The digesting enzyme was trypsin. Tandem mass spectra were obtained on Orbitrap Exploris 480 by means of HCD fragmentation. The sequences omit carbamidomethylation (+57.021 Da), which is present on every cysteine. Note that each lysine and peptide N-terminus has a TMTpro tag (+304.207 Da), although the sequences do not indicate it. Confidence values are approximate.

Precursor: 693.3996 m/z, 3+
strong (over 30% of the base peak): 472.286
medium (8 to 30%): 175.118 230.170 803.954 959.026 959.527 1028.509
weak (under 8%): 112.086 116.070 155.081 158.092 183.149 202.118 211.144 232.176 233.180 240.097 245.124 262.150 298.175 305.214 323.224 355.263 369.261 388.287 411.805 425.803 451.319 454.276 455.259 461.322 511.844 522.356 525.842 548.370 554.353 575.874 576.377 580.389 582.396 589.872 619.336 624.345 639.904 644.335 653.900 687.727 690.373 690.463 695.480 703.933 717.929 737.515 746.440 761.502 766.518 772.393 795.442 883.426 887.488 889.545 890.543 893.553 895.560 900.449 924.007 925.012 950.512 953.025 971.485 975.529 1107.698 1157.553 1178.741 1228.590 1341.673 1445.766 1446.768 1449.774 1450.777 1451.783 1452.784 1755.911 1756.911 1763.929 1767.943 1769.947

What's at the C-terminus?
Arginine, written R.

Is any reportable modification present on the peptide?
No, none.

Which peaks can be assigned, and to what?
112.086 [imm. R-17], 158.092 [y(1)-17], 175.118 [y(1)], 183.149 [internal-PL-28], 211.144 [internal-PL], 245.124 [y(2)-17], 262.150 [y(2)], 298.175 [internal-PLS], 305.214 [whole tag], 369.261 [b(1)(2+)], 425.803 [b(2)(2+)], 454.276 [y(4)-18], 455.259 [y(4)-17], 461.322 [b(3)(2+)], 472.286 [y(4)], 525.842 [b(4)(2+)], 554.353 [b(5)(2+)], 589.872 [b(6)(2+)], 644.335 [y(6)], 653.900 [b(7)(2+)], 687.727 [precursor-17(3+)], 717.929 [b(8)(2+)], 737.515 [b(1)], 746.440 [b(9)(2+)], 772.393 [y(7)], 795.442 [b(10)-17(2+)], 803.954 [b(10)(2+)], 883.426 [y(8)-17], 900.449 [y(8)], 971.485 [y(9)], 1028.509 [y(10)], 1107.698 [b(5)], 1157.553 [y(11)], 1178.741 [b(6)], 1228.590 [y(12)], 1341.673 [y(13)]

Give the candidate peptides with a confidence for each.
KIAEGAQQGDPLSR (confident)

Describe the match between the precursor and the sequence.
Referenced to the computed m/z of 693.3998, the error is -0.3 ppm.